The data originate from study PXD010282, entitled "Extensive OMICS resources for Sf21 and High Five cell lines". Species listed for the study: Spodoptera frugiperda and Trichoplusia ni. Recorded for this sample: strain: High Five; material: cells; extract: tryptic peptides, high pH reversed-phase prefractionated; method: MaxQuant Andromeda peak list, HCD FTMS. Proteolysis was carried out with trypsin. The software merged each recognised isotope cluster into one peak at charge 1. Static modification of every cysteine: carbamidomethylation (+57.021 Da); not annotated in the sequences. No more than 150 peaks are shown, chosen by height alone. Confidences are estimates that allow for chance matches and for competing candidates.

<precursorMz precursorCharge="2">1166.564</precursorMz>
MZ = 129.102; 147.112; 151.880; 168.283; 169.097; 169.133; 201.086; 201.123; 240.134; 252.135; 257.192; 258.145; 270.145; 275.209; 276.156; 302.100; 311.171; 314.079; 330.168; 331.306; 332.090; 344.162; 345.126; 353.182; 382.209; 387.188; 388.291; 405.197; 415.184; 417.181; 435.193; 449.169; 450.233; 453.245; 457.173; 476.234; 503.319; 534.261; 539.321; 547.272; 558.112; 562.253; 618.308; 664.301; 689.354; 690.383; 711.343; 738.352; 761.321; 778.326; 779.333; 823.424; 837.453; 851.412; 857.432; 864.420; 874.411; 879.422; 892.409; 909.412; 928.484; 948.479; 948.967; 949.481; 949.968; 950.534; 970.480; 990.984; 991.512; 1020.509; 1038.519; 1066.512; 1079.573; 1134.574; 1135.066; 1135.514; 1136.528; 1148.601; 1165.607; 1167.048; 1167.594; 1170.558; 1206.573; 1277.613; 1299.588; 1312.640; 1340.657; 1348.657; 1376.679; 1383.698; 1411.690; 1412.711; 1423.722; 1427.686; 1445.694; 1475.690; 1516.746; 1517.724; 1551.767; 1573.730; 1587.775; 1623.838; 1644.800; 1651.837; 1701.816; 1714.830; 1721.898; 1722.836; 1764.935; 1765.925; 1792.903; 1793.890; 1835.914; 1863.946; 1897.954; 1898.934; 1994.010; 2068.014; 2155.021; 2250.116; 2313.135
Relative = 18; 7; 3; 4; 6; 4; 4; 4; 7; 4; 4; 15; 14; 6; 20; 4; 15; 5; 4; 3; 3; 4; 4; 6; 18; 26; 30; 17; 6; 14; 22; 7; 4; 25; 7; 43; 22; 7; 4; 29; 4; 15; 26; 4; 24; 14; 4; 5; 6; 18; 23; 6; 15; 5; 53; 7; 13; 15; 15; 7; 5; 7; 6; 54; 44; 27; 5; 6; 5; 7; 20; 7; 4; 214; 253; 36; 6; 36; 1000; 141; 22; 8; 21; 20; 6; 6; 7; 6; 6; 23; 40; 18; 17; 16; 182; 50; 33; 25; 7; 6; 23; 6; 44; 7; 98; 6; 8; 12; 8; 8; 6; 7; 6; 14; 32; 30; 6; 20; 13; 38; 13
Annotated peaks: no assignments
Top hit: none found
Observed mass: 2331.113 Da